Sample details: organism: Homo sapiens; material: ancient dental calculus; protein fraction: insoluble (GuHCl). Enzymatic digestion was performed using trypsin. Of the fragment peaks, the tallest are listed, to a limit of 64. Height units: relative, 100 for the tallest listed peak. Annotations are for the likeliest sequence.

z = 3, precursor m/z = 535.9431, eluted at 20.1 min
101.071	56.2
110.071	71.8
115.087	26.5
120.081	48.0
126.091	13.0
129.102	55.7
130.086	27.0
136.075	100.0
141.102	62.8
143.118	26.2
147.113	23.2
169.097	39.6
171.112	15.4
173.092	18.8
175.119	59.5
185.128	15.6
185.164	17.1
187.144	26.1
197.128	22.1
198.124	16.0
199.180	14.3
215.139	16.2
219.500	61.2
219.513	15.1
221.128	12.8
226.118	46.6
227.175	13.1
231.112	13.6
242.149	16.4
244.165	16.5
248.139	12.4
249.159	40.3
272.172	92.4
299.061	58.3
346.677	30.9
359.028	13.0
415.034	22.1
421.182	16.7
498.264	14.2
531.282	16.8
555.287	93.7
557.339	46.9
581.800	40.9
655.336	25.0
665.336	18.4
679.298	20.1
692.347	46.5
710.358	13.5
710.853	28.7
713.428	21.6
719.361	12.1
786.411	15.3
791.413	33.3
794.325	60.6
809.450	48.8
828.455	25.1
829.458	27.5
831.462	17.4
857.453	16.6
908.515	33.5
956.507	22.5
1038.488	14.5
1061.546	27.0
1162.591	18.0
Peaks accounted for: 101.071 is imm. Q, 110.071 is imm. H, 120.081 is imm. F, 141.102 is a2, 169.097 is b2, 175.119 is y1, 272.172 is y2, 346.677 is y6 2+, 421.182 is int HGPQ[+0.9840], 498.264 is y4, 555.287 is y5, 581.800 is y12 2+, 655.336 is y13 2+, 692.347 is y6, 710.358 is y14-H2O 2+, 710.853 is y14-NH3 2+, 719.361 is y14 2+, 791.413 is y7, 1162.591 is y12
Putative peptide: APQFVGGGTVHGPQ[+0.9840]PR, near certain
Modifications: deamidation on Q14
Molecular formula: C71H108N22O21
Monoisotopic mass: 1604.8059 Da
Precursor mass error: +1.0 ppm
Share of listed intensity explained: 40%
Order taken from the database: A1-P2, V5-T9, P13-Q14